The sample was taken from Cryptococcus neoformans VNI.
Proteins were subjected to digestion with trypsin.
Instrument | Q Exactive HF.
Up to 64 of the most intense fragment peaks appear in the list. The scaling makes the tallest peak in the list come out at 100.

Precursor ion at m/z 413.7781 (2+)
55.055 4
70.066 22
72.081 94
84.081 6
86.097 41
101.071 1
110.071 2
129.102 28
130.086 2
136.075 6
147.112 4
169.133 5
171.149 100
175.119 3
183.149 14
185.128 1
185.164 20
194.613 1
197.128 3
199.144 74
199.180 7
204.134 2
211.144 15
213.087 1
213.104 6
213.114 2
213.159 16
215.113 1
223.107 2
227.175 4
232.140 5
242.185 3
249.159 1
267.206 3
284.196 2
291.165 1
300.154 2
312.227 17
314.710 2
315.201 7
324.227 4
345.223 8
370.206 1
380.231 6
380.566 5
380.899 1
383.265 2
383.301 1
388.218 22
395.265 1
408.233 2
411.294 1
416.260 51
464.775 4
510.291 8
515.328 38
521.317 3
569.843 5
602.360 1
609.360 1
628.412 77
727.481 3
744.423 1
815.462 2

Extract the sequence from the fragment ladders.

With m/z 413.7781 and charge 2+, the precursor has a neutral mass of 825.542 Da.

The y series is read from the C-terminus and starts from water plus a proton (19.018):
y1 175.119: +156.101 = R
y2 232.140: +57.021 = G
y3 345.223: +113.083 = L/I
y4 416.260: +71.037 = A
y5 515.328: +99.068 = V
y6 628.412: +113.084 = L/I
y7 727.481: +99.069 = V
MH+ exceeds the last y ion by 99.07, corresponding to V

For the b series, read from the N-terminus and start from a proton (1.007):
b2 199.144: +198.137 = a gap consistent with V + V
b3 312.227: +113.083 = L/I
b4 411.294: +99.067 = V

Match = VVLVAIGR, mass (calc.) = 825.544 Da. The steps do not tell L from I, so the letters chosen there are not shown by the ladders.

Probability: 99%
Labelled peaks:
175.119	y1 +R
232.140	y2 +G
345.223	y3 +I
416.260	y4 +A
515.328	y5 +V
628.412	y6 +L
314.710	y6++
727.481	y7 +V
199.144	b2 +VV
312.227	b3 +L
411.294	b4 +V
215.113	y2-NH3
171.149	a2
383.301	a4
185.128	internal AI
185.164	internal VL-CO
213.159	internal VL
284.196	internal LVA
383.265	internal VLVA
72.081	V immonium
86.097	L/I immonium